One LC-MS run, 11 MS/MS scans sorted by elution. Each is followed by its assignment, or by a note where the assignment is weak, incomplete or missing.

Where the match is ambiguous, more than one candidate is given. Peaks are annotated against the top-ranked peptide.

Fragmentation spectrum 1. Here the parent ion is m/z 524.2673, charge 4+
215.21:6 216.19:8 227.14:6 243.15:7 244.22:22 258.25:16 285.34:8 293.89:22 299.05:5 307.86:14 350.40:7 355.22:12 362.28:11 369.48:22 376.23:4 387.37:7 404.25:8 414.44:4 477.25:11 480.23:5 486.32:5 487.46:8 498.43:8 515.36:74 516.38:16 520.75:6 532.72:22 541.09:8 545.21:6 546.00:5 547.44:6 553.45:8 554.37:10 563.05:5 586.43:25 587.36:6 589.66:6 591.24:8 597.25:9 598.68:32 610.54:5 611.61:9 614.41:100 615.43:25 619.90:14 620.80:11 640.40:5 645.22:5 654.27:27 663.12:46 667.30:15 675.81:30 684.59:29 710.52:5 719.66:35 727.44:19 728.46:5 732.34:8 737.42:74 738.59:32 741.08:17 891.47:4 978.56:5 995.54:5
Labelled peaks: 362.28 = y3 +SKK; 477.25 = y4 +D; 640.40 = y5 +Y; 737.42 = y6 +P; 995.54 = y8 +SK(+43.01); 619.90 = y10(2+) +DQ; 684.59 = y11(2+) +E; 741.08 = y12(2+) +L; 387.37 = b3 +TRE; 515.36 = b4 +Q; 614.41 = b5 +V; 307.86 = b5(2+); 727.44 = b6 +L; 486.32 = b8(2+) +ED; 891.47 = y7-NH3; 978.56 = y8-NH3; 553.45 = y9-H2O(2+); 710.52 = b6-NH3; 586.43 = a5; 369.48 = y6(2+) or y9-H2O(3+); 516.38 = b4 13C; 615.43 = b5 13C; 728.46 = b6 13C; 738.59 = y6 13C
Interpretation: TREQVLEDQSK(+43.01)PYDSKK
Conf.: 85%
Alternative assignments: another sequence or form (prob. 15%)
Chemical formula: C88H144N26O33 | Calculated mass: 2093.0389 Da | Bond coverage: 11 of 16 | Source protein: Myosin-4 (unc-54, P02566) | Residues whose order the peaks leave open: T1-E3, S10-K11, S15-K17

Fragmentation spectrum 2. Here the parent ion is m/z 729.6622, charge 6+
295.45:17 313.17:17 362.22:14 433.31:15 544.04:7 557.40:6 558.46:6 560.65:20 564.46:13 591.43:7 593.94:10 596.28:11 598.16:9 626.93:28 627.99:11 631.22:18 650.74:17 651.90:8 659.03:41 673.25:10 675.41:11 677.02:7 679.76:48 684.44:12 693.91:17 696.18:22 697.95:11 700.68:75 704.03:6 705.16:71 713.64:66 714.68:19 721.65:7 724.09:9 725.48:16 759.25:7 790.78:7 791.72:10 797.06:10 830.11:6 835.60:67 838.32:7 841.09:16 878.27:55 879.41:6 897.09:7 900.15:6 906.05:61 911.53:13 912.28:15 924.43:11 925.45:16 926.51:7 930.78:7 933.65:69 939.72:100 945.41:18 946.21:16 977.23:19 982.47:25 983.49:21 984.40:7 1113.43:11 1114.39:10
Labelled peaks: 362.22 = y3 +SQK; 433.31 = y4 +A; 596.28 = y5 +Y; 838.32 = y7 +NQ; 925.45 = y8 +S; 982.47 = y9 +G; 1113.43 = y10 +M; 557.40 = y10(2+); 713.64 = y13(2+) +PSQ; 911.53 = b23(3+); 945.41 = b24(3+) +T; 926.51 = y8 13C; 1114.39 = y10 13C
Interpretation: RETTKMVDSNHPDYSHEC(+57.02)SIDQTTIPSQMGSNQYASQK as its M+2 isotope
Conf.: 80%
Alternative assignments: RETTKMVDSN(+0.98)HPDYSHEC(+57.02)SIDQTTIPSQMGSNQYASQK as its M+1 isotope (prob. 10%); another sequence or form (prob. 10%)
Source protein: Protein unc-87 (unc-87, P37806)

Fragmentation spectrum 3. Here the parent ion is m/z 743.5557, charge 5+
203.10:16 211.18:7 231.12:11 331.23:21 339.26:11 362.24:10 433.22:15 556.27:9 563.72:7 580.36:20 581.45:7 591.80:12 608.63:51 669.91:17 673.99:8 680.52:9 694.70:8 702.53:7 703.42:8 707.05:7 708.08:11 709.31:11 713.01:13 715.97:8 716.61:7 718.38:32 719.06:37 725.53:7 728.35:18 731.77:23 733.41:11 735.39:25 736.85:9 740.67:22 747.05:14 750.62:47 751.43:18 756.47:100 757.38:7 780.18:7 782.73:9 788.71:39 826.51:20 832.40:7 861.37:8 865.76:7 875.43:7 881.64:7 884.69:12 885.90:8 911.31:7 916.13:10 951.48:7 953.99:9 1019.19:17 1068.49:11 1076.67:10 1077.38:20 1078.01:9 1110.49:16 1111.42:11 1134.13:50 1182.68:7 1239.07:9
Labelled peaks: 362.24 = y3 +SQK; 580.36 = y5 +FA; 751.43 = y6 +K(+43.01); 1110.49 = y10; 953.99 = y17(2+); 707.05 = y19(3+) +PD; 231.12 = b2 +MV; 1077.38 = b18(2+); 718.38 = b18(3+); 756.47 = b19(3+) +I; 788.71 = b20(3+) +P; 1239.07 = b21(2+) +L; 733.41 = y6-H2O; 203.10 = a2; 433.22 = y4 or b4; 581.45 = y5 13C; 1111.42 = y10 13C
Interpretation: MVDSKHPEYDHEKPDQSEIPLQSGTNK(+43.01)FASQK
Conf.: 40%
Alternative assignments: another sequence or form (prob. 60%)

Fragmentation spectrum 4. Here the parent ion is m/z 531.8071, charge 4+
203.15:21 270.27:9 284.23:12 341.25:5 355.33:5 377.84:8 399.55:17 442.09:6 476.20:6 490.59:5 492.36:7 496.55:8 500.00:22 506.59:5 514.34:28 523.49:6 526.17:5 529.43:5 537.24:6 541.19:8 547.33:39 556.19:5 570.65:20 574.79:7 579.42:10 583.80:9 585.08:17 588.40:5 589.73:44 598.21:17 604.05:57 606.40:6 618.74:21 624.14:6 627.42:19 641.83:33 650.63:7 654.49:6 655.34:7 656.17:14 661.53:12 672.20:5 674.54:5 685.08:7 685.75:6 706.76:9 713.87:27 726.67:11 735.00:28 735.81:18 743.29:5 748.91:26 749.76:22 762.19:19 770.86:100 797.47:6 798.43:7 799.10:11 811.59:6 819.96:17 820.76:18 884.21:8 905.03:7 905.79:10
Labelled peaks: 377.84 = y7(2+); 706.76 = y13(2+); 770.86 = y15(2+) +AG; 514.34 = y15(3+); 819.96 = y16(2+) +V; 547.33 = y16(3+); 905.03 = y18(2+) +GL; 604.05 = y18(3+); 641.83 = y19(3+) +I; 203.15 = b2 +AM; 492.36 = b11(2+)
Interpretation: AMIGLVAGGGRTDK(+43.01)PLLKAGR
Conf.: 30%
Alternative assignments: AMIGLVAGGGRTDKPLLK(+43.01)AGR (prob. 25%); another sequence or form (prob. 45%)

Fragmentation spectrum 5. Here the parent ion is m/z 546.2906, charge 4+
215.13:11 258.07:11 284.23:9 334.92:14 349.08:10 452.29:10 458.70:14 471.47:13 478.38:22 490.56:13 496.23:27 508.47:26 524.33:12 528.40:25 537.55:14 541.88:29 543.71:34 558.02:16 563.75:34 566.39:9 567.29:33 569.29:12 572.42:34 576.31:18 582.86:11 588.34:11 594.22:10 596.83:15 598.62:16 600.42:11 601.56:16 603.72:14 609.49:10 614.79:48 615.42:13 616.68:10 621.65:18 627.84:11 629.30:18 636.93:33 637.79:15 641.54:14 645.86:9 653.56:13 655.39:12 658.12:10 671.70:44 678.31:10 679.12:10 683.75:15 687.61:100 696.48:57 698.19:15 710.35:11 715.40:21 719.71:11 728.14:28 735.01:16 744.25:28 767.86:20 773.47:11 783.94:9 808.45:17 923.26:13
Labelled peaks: no ion series assigned
Interpretation: unknown

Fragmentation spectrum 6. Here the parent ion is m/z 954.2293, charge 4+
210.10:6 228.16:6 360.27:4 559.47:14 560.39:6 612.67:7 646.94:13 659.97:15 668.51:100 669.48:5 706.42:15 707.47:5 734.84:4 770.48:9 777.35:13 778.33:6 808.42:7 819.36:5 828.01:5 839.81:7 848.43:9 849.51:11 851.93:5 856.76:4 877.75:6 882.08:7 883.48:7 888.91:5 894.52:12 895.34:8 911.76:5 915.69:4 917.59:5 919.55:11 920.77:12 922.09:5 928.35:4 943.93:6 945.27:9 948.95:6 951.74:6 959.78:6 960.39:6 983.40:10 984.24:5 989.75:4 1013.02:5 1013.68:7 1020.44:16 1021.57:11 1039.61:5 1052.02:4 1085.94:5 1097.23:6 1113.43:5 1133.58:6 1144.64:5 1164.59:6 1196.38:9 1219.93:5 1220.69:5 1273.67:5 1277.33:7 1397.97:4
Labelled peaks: 360.27 = y3 +GQR; 559.47 = y6 +GAA; 706.42 = y7 +F; 777.35 = y8 +A; 848.43 = y9 +A; 919.55 = y10 +A; 1020.44 = y11 +T; 1133.58 = y12 +L; 1196.38 = y35(3+); 228.16 = b2 +VQ; 668.51 = b13(2+); 894.52 = b25(3+); 210.10 = b2-H2O; 659.97 = b13-H2O(2+); 707.47 = y7 13C; 778.33 = y8 13C; 1021.57 = y11 13C
Interpretation: VQSNMGAKNHGVIMADANKEQTLNQLTAAAFGAAGQR as its M+1 isotope
Conf.: 45%
Alternative assignments: VQSNMGAKN(+0.98)HGVIMADANKEQTLNQLTAAAFGAAGQR (prob. 25%); VQSN(+0.98)MGAKNHGVIMADANKEQTLNQLTAAAFGAAGQR (prob. 15%)
Source protein: Probable methylmalonate-semialdehyde/malonate-semialdehyde dehydrogenase [acylating], mitochondrial (alh-8, P52713)

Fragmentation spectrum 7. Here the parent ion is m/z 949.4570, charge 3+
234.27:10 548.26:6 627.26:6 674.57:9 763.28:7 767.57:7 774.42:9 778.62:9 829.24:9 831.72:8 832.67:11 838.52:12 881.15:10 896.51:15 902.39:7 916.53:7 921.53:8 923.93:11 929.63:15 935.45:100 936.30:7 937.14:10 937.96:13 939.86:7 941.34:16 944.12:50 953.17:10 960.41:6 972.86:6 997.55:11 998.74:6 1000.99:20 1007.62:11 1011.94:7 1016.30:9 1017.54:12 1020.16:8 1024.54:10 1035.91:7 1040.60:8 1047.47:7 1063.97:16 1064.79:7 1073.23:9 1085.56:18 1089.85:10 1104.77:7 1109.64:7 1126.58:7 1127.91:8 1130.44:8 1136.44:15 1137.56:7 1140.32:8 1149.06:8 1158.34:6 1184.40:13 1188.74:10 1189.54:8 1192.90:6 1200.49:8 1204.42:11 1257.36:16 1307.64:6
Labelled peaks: 234.27 = y2 +SK; 548.26 = y5 +NSL; 674.57 = y12(2+); 774.42 = y14(2+) +AE; 896.51 = y16(2+) +ED; 953.17 = y17(2+) +L; 1136.44 = y20(2+) +THQ; 1192.90 = y21(2+) +L; 1200.49 = y11-H2O; 1085.56 = y19(2+) or b18(2+)
Interpretation: YK(+43.01)QLTHQLEDAEERADQAENSLSK
Conf.: 35%
Alternative assignments: another sequence or form (prob. 65%)

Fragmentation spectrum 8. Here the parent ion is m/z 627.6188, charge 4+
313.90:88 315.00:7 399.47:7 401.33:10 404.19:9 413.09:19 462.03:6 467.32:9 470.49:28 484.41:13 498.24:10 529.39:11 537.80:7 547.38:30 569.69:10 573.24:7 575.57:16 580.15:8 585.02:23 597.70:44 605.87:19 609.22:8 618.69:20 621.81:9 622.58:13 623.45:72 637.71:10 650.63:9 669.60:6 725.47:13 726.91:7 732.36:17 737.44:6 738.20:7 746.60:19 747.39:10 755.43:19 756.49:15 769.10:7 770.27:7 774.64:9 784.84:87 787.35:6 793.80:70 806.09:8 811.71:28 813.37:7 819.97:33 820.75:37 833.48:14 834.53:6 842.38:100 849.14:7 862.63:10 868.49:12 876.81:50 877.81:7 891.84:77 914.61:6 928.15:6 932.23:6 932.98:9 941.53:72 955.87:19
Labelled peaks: 401.33 = y3 +ILR; 529.39 = y4 +Q; 755.43 = y6 +EP; 868.49 = y7 +L; 784.84 = y13(2+); 842.38 = y14(2+) +N(+0.98); 891.84 = y15(2+) +V; 955.87 = y16(2+) +K; 774.64 = y20(3+); 793.80 = y21(3+) +G; 484.41 = b5; 725.47 = b7 +IK; 413.09 = b8(2+) +V; 470.49 = b9(2+) +N(+0.98); 746.60 = b14(2+); 819.97 = b15(2+) +F; 876.81 = b16(2+) +L; 585.02 = b16(3+); 941.53 = b17(2+) +E; 467.32 = b5-NH3; 313.90 = y5(2+) or b3
Interpretation: KGQGLIKVN(+0.98)GRPLEFLEPQILR as its M+1 isotope
Conf.: 90%
Chemical formula: C114H192N32O31 | Calculated mass: 2505.4431 Da | Bond coverage: 13 of 21 | Source protein: Small ribosomal subunit protein uS9 (rps-16, Q22054) | Residues whose order the peaks leave open: Q3-L5, G10-E14, I20-R22

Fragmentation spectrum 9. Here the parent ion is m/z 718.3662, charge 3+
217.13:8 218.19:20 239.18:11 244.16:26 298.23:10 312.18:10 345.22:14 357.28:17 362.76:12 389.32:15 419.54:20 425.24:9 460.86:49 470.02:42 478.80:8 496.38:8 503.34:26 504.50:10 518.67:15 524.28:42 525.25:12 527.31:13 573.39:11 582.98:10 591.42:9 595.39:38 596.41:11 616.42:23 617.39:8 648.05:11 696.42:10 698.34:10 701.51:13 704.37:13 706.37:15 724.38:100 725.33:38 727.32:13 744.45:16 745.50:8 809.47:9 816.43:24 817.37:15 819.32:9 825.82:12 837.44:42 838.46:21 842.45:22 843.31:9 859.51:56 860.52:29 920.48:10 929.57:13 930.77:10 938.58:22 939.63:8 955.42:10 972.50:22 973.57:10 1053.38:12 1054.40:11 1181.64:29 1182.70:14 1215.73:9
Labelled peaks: 218.19 = y2 +AK; 389.32 = y3 +K(+43.01); 503.34 = y4 +N; 616.42 = y5 +L; 744.45 = y6 +Q; 859.51 = y7 +D; 972.50 = y8 +L; 1215.73 = y10 +DQ; 239.18 = b2 +HT; 425.24 = b4 +DA; 524.28 = b5 +V; 595.39 = b6 +A; 298.23 = b6(2+); 724.38 = b7 +E; 362.76 = b7(2+); 837.44 = b8 +L; 419.54 = b8(2+); 938.58 = b9 +T; 470.02 = b9(2+); 527.31 = b10(2+) +D; 1181.64 = b11 +Q; 591.42 = b11(2+); 648.05 = b12(2+) +L; 842.45 = y7-NH3; 706.37 = b7-H2O; 920.48 = b9-H2O; 460.86 = b9-H2O(2+); 496.38 = a5; 809.47 = a8; 696.42 = b13-H2O(2+) or a7; 504.50 = y4 13C; 525.25 = b5 13C; 596.41 = b6 13C; 617.39 = y5 13C; 725.33 = b7 13C; 745.50 = y6 13C; 838.46 = b8 13C; 843.31 = y7-NH3 13C; 860.52 = y7 13C; 939.63 = b9 13C; 973.57 = y8 13C; 1182.70 = b11 13C
Interpretation: HTDAVAELTDQLDQLNK(+43.01)AK
Conf.: 90%
Chemical formula: C90H149N27O34 | Calculated mass: 2152.0760 Da | Bond coverage: 15 of 18 | Source protein: Myosin-4 (unc-54, P02566) | Residues whose order the peaks leave open: H1-T2, D3-A4, A18-K19

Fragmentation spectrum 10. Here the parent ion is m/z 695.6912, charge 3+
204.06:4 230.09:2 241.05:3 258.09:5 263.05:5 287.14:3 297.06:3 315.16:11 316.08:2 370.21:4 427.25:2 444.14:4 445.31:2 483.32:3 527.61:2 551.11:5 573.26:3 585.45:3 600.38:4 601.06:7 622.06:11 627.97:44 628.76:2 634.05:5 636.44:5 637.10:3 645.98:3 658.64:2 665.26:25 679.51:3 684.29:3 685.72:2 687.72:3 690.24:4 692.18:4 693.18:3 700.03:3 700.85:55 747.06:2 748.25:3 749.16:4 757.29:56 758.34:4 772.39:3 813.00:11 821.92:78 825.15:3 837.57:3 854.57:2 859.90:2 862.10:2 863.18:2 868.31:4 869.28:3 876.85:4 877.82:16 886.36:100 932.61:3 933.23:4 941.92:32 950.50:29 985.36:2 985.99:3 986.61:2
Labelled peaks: 665.26 = y11(2+); 700.85 = y12(2+) +A; 757.29 = y13(2+) +L; 821.92 = y14(2+) +E; 886.36 = y15(2+) +E; 950.50 = y16(2+) +Q; 985.99 = y17(2+) +A; 813.00 = y14-H2O(2+); 877.82 = y15-H2O(2+) or y15-NH3(2+)
Interpretation: NAQEELAEVVEGLRREN(+0.98)K
Conf.: 70%
Alternative assignments: another sequence or form (prob. 30%)

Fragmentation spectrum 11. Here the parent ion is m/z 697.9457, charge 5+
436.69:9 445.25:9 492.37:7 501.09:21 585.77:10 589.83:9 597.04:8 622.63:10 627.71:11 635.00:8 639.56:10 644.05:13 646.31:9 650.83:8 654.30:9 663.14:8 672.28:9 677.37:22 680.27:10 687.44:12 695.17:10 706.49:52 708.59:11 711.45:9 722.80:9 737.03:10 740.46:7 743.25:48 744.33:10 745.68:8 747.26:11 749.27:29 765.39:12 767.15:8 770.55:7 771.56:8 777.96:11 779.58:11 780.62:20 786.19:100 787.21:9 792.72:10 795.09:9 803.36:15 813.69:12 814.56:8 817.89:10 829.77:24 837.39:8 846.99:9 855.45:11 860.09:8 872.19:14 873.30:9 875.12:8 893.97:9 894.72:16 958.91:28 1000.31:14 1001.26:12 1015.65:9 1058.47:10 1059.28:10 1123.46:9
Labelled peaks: 893.97 = y15(2+); 1058.47 = y18(2+) +SLE; 706.49 = y18(3+); 672.28 = b5; 743.25 = b6 +A; 872.19 = b7 +E; 436.69 = b7(2+); 1000.31 = b8 +Q; 786.19 = b13(2+); 873.30 = b7 13C; 1001.26 = b8 13C
Interpretation: NYQHEAEQLQESLEEEIEGKN(+0.98)EILRQLSK
Conf.: 70%
Alternative assignments: NYQHEAEQLQESLEEEIEGKNEILRQ(+0.98)LSK (prob. 15%); another sequence or form (prob. 15%)
Source protein: Myosin-4 (unc-54, P02566)

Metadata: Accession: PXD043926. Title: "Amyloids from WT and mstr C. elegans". Organism of origin: Caenorhabditis elegans. The study profiles the amyloid proteome of Caenorhabditis elegans, comparing wild-type (N2) worms with an mstr strain. Amyloids were enriched from young adult worms and analysed by bottom-up proteomics. Young adult worms homogenized in NP-40 lysis buffer, Benzonase-treated; insoluble pellet washed, amyloids recovered in water washes and salted out with 200 mM NaCl; trypsin and chymotrypsin digestion; Orbitrap Fusion Lumos LC-MS/MS. Proteins were subjected to digestion with trypsin. Recorded with HCD fragmentation (instrument: Orbitrap Fusion Lumos). MS2 resolution: low (0.5 m/z tolerance).